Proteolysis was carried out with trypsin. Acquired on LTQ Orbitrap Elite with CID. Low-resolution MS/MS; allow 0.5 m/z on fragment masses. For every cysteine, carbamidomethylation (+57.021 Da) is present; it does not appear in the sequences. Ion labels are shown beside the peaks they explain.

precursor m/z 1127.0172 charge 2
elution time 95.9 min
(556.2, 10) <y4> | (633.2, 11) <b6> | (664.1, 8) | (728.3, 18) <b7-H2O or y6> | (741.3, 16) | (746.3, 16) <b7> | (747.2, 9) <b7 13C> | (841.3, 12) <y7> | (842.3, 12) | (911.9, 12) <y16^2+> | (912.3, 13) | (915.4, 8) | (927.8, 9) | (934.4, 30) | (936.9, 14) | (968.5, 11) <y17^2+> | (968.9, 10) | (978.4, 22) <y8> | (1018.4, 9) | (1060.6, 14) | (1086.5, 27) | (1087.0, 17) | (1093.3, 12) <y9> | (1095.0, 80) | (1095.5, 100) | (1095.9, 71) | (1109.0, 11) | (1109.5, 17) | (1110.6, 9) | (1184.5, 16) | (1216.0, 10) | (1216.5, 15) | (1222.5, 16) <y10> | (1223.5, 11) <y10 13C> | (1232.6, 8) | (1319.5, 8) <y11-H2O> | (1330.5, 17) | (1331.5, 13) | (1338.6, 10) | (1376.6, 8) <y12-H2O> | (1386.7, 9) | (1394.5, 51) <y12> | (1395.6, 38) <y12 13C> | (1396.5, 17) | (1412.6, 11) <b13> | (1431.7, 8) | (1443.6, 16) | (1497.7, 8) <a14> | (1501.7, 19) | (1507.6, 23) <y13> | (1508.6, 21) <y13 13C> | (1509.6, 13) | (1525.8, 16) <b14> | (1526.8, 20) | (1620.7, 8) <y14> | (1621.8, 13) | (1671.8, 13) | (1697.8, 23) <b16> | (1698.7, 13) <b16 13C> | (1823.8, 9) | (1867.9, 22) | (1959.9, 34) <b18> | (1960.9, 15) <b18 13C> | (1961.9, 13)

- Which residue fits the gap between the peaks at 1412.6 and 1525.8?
  The residue matching the gap of 113.2 is leucine or isoleucine (L/I), residue mass 113.1.

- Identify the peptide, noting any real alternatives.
  #1 FAVLSDILGDEDHLGDM[+15.9949]DFK, 0.99

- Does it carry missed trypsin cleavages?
  Count: 0.